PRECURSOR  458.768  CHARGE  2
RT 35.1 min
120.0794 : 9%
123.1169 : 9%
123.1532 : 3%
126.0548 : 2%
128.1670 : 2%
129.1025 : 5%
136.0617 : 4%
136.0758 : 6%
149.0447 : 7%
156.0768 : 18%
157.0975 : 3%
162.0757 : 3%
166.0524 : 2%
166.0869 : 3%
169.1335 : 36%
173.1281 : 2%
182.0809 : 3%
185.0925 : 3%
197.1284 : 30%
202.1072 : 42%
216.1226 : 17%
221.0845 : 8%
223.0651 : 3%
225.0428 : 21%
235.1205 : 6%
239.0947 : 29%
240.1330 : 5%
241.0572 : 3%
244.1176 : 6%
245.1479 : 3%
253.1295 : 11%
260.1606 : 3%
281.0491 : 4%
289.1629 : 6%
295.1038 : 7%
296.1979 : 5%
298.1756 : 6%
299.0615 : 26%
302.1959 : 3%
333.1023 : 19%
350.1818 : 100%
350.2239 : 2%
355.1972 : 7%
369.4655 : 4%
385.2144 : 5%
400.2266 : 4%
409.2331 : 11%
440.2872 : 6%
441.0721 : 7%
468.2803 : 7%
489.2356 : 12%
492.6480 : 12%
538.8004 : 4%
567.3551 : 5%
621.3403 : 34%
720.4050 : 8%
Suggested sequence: VPVTGIPPH
Conf.: firm, 99%
Runners-up: none found
Modified residues: none; Molecular formula: C43H69N11O11; Monoisotopic mass: 915.5178 Da; Explained intensity: 47%; Bond coverage: 6 of 8; Residues whose order the peaks leave open: T4-I6
Fragment matches: y1 (156.0768); a2 (169.1335); b2 (197.1284); y2-H2O (235.1205); y2 (253.1295); b3 (296.1979); int(PVT) (298.1756); y3 (350.1818); int(PVTG) (355.1972); y8-H2O++ (400.2266); y8++ (409.2331); int(PVTGI) (468.2803); b6 (567.3551); y6 (621.3403); y7 (720.4050)

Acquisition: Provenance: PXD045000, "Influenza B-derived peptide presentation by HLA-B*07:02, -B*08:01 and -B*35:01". The specimen is from Homo sapiens. Sample conditions: strain: C1R.B*35:01; material: B-lymphoblastoid cells; genotype: transfected with HLA-B*35:01; treatment: uninfected; extract: HLA class I peptides immunopurified with W6/32 antibody; fraction: pool 1. The peptides went into the measurement without being digested by a protease. Instrument for these spectra: Q Exactive.